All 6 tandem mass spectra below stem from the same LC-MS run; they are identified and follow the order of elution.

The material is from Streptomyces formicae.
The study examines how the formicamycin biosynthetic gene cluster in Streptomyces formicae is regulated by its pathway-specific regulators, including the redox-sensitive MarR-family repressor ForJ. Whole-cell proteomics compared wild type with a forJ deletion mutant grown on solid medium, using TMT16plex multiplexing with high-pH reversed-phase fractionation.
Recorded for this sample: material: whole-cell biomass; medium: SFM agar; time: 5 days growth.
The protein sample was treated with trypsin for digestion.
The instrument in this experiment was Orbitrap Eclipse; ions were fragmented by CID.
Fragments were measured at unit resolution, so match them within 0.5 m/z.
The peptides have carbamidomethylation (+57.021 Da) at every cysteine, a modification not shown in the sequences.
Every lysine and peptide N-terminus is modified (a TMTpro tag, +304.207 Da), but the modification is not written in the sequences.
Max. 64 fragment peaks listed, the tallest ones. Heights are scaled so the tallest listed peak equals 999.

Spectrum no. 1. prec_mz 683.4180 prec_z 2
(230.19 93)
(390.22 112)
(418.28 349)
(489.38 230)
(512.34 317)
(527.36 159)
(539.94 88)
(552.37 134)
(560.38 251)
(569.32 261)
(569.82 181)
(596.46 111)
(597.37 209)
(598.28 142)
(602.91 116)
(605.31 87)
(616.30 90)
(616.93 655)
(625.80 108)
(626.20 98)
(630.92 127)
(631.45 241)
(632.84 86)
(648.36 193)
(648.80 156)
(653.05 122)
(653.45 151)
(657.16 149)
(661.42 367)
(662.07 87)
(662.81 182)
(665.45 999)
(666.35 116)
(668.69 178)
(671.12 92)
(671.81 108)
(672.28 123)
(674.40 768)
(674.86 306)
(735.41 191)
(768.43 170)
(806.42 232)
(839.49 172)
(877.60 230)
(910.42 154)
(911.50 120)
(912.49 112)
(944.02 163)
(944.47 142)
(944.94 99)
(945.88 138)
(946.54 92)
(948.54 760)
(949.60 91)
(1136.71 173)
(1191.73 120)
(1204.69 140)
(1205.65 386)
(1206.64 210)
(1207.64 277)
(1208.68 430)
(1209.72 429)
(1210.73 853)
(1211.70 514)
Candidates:
  LAAAHAPAALR (secure, 99%)
Modified residues: only the fixed ones
Chemical formula: C55[13C]7H105N17[15N]2O15
Backbone bonds with an ion: 7 of 10
Residues whose order the peaks leave open: P7-L10
Peaks accounted for: 674.40 is precursor-H2O 2+; 948.54 is y10; 418.28 is b1; 560.38 is b3; 631.45 is b4; 806.42 is y8; 489.38 is b2; 877.60 is y9; 735.41 is y7; 839.49 is b6; 768.43 is b5; 527.36 is y5; 1191.73 is b10; 390.22 is a1; 949.60 is y10 M+1

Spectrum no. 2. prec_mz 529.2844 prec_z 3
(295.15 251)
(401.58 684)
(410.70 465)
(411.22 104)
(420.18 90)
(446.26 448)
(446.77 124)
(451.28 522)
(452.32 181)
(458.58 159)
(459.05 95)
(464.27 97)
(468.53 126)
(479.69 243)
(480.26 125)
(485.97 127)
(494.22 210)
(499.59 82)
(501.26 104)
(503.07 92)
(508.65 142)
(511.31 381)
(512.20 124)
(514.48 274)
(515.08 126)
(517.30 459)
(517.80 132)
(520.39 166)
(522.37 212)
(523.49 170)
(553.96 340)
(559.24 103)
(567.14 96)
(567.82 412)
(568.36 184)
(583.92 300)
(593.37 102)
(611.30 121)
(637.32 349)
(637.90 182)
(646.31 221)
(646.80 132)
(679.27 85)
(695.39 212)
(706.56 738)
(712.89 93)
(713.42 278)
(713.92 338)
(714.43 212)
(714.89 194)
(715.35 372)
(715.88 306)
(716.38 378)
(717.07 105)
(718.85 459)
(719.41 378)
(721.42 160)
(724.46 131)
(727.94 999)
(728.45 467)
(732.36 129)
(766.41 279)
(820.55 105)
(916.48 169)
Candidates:
  SIDTVANTGQYL (probable, 90%)
Modified residues: only the fixed ones
Chemical formula: C63[13C]7H113N15[15N]2O24
Backbone bonds with an ion: 6 of 11
Residues whose order the peaks leave open: S1-T4, N7-T8, G9-Q10
Peaks accounted for: 727.94 is b11 2+; 718.85 is b11-H2O 2+; 446.26 is b6 2+; 637.32 is b10-H2O 2+; 553.96 is b8 2+; 766.41 is y7; 295.15 is y2; 646.31 is b10 2+; 695.39 is y6; 721.42 is b4; 480.26 is y4; 820.55 is b5

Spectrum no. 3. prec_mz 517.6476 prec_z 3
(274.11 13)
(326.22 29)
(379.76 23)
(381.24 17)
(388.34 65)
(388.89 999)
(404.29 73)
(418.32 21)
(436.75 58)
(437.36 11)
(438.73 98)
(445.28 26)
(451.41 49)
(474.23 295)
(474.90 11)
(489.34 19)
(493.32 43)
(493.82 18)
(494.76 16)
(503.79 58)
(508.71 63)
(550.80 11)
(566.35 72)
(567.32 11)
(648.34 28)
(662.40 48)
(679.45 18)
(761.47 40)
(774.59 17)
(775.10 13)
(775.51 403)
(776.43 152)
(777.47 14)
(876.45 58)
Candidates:
  DLEIPLDK (secure, 98%)
Modified residues: only the fixed ones
Chemical formula: C58[13C]14H121N11[15N]4O21
Backbone bonds with an ion: 4 of 7
Residues whose order the peaks leave open: D1-E3, P5-L6
Peaks accounted for: 388.89 is y4 2+; 775.51 is b4; 388.34 is b4 2+; 451.41 is y1; 662.40 is b3; 493.32 is b6 2+; 445.28 is y5 2+

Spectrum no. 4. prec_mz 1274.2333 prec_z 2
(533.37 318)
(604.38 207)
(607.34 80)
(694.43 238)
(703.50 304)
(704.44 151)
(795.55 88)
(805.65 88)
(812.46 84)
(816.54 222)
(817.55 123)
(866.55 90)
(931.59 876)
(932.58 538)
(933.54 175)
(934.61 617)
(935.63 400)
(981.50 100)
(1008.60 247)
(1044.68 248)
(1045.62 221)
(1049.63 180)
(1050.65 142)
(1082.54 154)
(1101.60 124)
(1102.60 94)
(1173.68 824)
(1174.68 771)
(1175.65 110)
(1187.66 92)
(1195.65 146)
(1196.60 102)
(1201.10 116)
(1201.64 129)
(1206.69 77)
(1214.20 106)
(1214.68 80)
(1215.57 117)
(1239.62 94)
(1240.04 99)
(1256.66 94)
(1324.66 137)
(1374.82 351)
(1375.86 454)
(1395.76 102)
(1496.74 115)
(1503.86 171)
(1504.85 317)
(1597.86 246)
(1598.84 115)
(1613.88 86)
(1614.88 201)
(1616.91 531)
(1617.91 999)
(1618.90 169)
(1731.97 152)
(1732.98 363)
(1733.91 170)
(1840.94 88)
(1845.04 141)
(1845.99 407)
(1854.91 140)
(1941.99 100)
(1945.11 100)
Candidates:
  LDAVLDLEVPEDEVVKR (secure, 99%)
Modified residues: only the fixed ones
Chemical formula: C101[13C]14H193N23[15N]4O36
Backbone bonds with an ion: 11 of 16
Residues whose order the peaks leave open: L1-D2, V9-E11, K16-R17
Peaks accounted for: 931.59 is b6; 1173.68 is b8; 1174.68 is b8 M+1; 934.61 is y5; 932.58 is b6 M+1; 1616.91 is y11; 935.63 is y5 M+1; 1374.82 is y9; 533.37 is b2; 703.50 is b4; 1044.68 is b7; 816.54 is b5; 604.38 is b3; 1049.63 is y6; 1503.86 is y10; 1731.97 is y12; 704.44 is b4 M+1; 1050.65 is y6 M+1; 1845.04 is y13; 817.55 is b5 M+1; 866.55 is y12 2+; 805.65 is y4; 1613.88 is b12; 607.34 is y2

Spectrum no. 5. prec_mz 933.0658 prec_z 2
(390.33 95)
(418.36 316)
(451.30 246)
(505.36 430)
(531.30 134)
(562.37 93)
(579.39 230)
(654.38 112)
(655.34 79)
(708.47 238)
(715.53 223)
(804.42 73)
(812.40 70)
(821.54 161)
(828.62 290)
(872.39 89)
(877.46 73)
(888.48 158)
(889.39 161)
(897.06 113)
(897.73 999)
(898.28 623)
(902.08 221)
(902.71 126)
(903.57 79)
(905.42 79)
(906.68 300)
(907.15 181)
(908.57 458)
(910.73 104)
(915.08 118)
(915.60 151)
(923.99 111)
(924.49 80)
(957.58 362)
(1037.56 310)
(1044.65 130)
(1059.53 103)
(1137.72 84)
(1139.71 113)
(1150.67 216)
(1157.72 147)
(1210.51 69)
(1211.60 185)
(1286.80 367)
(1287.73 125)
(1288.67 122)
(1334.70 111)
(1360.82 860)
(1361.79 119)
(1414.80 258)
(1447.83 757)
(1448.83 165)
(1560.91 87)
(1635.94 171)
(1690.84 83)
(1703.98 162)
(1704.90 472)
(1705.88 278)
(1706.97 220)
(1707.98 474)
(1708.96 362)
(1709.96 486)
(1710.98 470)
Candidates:
  LSPLLESLEQK (secure, 99%)
Modified residues: only the fixed ones
Chemical formula: C72[13C]14H147N15[15N]4O25
Backbone bonds with an ion: 9 of 10
Residues whose order the peaks leave open: P3-L4
Peaks accounted for: 1360.82 is y9; 1447.83 is y10; 908.57 is y5; 505.36 is b2; 1286.80 is b9; 957.58 is b6; 418.36 is b1; 1037.56 is y6; 828.62 is b5; 1414.80 is b10; 451.30 is y1; 708.47 is y3; 579.39 is y2; 715.53 is b4; 1150.67 is y7; 1448.83 is y10 M+1; 821.54 is y4; 1157.72 is b8; 1044.65 is b7; 1287.73 is b9 M+1; 1361.79 is y9 M+1; 1139.71 is b8-H2O; 923.99 is precursor-H2O 2+; 390.33 is a1; 562.37 is y2-NH3; 804.42 is y4-NH3

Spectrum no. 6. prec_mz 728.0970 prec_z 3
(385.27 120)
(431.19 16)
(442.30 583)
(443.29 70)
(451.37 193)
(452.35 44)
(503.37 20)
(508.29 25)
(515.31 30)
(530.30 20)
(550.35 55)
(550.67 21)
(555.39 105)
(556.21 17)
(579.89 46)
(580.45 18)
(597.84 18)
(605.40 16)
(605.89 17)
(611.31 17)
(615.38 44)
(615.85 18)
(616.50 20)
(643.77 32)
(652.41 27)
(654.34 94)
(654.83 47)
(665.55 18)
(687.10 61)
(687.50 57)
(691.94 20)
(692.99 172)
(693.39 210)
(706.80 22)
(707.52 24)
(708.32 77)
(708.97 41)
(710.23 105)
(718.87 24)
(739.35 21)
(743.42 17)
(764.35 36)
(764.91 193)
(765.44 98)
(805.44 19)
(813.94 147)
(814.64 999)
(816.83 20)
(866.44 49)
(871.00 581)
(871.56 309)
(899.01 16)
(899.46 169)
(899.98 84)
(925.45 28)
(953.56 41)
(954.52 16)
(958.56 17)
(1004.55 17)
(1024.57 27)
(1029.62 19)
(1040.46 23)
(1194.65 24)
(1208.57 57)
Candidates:
  VVLGGDLAEAGELVLGPIR (probable, 90%)
Modified residues: only the fixed ones
Chemical formula: C92[13C]7H169N23[15N]2O29
Backbone bonds with an ion: 10 of 18
Residues whose order the peaks leave open: V1-V2, L3-L7, G11-E12, P17-R19
Peaks accounted for: 814.64 is b14 2+; 442.30 is y4; 871.00 is b15 2+; 764.91 is b13 2+; 899.46 is b16 2+; 385.27 is y3; 555.39 is y5; 654.34 is y6; 708.32 is b12 2+; 443.29 is y4 M+1; 579.89 is b9 2+; 615.38 is b10 2+; 953.56 is y9; 1024.57 is y10; 503.37 is b2; 1029.62 is b8; 958.56 is b7; 556.21 is y5 M+1; 954.52 is y9 M+1